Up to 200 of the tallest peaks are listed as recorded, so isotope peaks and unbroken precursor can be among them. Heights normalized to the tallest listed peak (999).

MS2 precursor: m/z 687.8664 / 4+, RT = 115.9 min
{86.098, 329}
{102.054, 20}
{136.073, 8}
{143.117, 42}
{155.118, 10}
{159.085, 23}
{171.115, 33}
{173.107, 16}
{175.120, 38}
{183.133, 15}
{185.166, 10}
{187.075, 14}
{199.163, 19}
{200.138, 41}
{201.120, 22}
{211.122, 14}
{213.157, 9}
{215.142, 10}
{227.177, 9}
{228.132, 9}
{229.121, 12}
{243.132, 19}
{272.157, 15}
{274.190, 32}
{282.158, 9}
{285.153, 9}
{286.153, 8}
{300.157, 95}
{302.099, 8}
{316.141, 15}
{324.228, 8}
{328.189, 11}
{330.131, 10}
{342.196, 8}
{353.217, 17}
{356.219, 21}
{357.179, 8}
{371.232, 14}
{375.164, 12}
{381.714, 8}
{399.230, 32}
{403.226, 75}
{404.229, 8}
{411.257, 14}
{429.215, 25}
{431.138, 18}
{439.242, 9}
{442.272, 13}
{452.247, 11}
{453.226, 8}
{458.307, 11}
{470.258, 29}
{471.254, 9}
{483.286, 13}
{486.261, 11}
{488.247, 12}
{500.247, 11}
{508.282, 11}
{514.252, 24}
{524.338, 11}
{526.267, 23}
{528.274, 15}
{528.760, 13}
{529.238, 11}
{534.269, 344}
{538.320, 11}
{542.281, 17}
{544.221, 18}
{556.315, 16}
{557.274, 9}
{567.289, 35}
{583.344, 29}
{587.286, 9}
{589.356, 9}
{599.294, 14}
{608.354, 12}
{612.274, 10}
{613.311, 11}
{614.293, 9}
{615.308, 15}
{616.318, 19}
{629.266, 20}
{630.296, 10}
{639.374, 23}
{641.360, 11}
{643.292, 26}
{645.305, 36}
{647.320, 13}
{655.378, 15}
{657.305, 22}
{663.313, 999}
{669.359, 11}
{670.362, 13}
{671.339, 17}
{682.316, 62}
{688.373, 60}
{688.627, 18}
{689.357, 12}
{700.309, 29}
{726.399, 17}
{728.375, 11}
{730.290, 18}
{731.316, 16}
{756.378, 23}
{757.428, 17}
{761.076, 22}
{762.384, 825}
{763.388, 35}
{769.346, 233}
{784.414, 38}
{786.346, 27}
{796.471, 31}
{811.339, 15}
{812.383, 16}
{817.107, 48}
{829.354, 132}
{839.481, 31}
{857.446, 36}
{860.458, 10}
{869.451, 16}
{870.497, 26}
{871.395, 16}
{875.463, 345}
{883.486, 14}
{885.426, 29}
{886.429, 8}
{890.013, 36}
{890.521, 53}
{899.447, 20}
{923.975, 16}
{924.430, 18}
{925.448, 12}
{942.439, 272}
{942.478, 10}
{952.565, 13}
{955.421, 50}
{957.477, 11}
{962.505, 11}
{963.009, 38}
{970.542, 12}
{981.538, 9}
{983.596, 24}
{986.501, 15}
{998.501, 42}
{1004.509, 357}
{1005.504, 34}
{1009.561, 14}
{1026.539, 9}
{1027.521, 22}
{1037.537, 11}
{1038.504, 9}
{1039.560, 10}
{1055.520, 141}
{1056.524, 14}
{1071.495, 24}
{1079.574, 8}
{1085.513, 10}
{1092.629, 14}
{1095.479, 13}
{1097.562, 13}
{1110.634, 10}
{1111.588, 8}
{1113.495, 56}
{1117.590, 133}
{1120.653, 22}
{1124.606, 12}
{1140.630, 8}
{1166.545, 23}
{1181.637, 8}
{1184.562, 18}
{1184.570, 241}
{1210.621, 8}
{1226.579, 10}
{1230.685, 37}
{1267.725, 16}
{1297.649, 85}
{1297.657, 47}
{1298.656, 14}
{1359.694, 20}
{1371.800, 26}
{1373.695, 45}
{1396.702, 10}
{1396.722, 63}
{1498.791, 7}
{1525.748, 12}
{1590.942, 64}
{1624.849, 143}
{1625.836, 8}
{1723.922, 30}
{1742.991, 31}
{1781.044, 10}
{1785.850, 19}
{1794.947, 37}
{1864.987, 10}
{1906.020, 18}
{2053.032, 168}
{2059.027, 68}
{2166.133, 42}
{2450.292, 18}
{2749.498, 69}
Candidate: GLEGLLIEEAVGLGLEEAREHTSAVR
Estimated probability: 90%
Mass error: -3.2 ppm
Cleavages seen: 15 of 25
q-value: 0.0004
From protein: Ribosomal RNA large subunit methyltransferase K/L (rlmL, Q3KFC5)
Taxon: Pseudomonas fluorescens
Order taken from the database: G1-L2, L13-E17, A18-E20, H21-A24
Peak labels: 86.098 is immonium L/I, 102.054 is immonium E, 143.117 is a_2, 171.115 is b_2, 175.120 is y_1, 272.157 is a_3, 274.190 is y_2, 300.157 is b_3, 357.179 is b_4, 452.247 is b_5-H2O, 470.258 is b_5, 542.281 is y_15+++, 583.344 is b_6, 670.362 is y_6, 784.414 is y_14++, 817.107 is y_23+++, 962.505 is y_18++, 1026.539 is y_9, 1124.606 is b_11, 1181.637 is b_12, 1624.849 is y_15, 1723.922 is y_16, 1794.947 is y_17, 1906.020 is y_18-H2O, 2053.032 is y_19, 2166.133 is y_20

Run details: Taxon: Pseudomonas fluorescens. Recorded for this sample: material: cells; medium: BHI broth; time: 24 h growth; extract: whole-cell lysate, tryptic digest. The digest was prepared with trypsin. Analysis was carried out on TripleTOF 6600.